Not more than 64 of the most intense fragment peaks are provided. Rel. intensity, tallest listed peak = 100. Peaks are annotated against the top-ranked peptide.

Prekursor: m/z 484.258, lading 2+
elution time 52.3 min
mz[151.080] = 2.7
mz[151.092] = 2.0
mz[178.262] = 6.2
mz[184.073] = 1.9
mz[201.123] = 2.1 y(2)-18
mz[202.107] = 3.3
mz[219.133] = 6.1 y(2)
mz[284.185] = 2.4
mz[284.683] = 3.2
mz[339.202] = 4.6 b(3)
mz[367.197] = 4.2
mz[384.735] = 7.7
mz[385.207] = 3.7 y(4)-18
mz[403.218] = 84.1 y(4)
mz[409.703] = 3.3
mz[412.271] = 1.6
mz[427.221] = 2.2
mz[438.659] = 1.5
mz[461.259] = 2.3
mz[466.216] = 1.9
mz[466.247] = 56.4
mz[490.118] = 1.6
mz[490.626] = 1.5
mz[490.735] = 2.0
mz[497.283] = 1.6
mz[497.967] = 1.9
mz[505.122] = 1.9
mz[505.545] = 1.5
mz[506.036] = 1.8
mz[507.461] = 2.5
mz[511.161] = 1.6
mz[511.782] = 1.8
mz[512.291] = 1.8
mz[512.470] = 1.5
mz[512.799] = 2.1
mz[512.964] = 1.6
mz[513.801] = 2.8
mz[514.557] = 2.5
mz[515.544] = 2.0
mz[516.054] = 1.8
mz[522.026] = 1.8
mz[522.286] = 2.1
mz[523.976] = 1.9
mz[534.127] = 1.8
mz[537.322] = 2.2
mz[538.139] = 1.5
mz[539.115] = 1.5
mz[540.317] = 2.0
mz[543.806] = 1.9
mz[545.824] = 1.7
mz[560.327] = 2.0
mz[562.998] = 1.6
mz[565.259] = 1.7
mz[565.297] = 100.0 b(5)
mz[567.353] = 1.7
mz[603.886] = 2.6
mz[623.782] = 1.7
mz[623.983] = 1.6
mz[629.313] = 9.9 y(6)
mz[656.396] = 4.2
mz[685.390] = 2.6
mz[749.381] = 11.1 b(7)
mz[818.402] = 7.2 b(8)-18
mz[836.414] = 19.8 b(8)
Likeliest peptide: LPQPEPSSL
Assignment confidence: 98%
Modifications: none
Theoretical neutral mass: 966.5022 Da
Bonds covered: 4 of 8
From protein: Caskin-2 (CASKIN2, Q8WXE0)
Observed mass: 966.501 Da
Residues the ladder does not order: L1-Q3, P4-E5, P6-S7

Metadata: Sample: Homo sapiens. Recorded for this sample: material: brain tumor tissue; clinical group: medulloblastoma; extract: HLA class I immunoprecipitation (W6/32). Digestion enzyme: none used. Tandem mass spectra were obtained on Orbitrap Fusion Lumos by means of CID fragmentation.